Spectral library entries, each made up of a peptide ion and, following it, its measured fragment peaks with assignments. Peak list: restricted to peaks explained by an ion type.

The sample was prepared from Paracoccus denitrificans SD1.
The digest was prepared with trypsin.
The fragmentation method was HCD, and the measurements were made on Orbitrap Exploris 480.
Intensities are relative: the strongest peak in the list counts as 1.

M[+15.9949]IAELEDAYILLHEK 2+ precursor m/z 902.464
{"mz": 129.102, "i": 0.03} = y(1)-H2O
{"mz": 136.076, "i": 0.03} = imm Y
{"mz": 197.128, "i": 0.07} = b(2)-CH4SO
{"mz": 201.087, "i": 0.08} = int AE
{"mz": 233.132, "i": 1.00} = a(2)
{"mz": 243.134, "i": 0.03} = int EL
{"mz": 258.146, "i": 0.05} = y(2)-H2O
{"mz": 261.127, "i": 0.56} = b(2)
{"mz": 267.108, "i": 0.05} = int HE
{"mz": 268.165, "i": 0.09} = b(3)-CH4SO
{"mz": 276.155, "i": 0.05} = y(2)
{"mz": 332.164, "i": 0.46} = b(3)
{"mz": 358.160, "i": 0.02} = int LED
{"mz": 397.208, "i": 0.09} = b(4)-CH4SO
{"mz": 413.214, "i": 0.33} = y(3)
{"mz": 461.207, "i": 0.25} = b(4)
{"mz": 493.277, "i": 0.02} = int LLHE
{"mz": 510.292, "i": 0.03} = b(5)-CH4SO
{"mz": 526.299, "i": 0.19} = y(4)
{"mz": 546.295, "i": 0.03} = a(5)
{"mz": 574.293, "i": 0.05} = b(5)
{"mz": 639.385, "i": 0.22} = y(5)
{"mz": 752.467, "i": 0.12} = y(6)
{"mz": 772.398, "i": 0.05} = y(13) 2+
{"mz": 870.466, "i": 0.05} = precursor-CH4SO 2+
{"mz": 889.400, "i": 0.03} = b(8)
{"mz": 915.528, "i": 0.15} = y(7)
{"mz": 986.565, "i": 0.17} = y(8)
{"mz": 1052.463, "i": 0.02} = b(9)
{"mz": 1101.590, "i": 0.29} = y(9)
{"mz": 1212.626, "i": 0.04} = y(10)-H2O
{"mz": 1230.638, "i": 0.43} = y(10)
{"mz": 1343.720, "i": 0.33} = y(11)
{"mz": 1454.754, "i": 0.06} = y(12)-H2O
{"mz": 1472.764, "i": 0.30} = y(12)
{"mz": 1525.798, "i": 0.04} = y(13)-H2O
{"mz": 1543.799, "i": 0.46} = y(13)
Assignment confidence: 0.99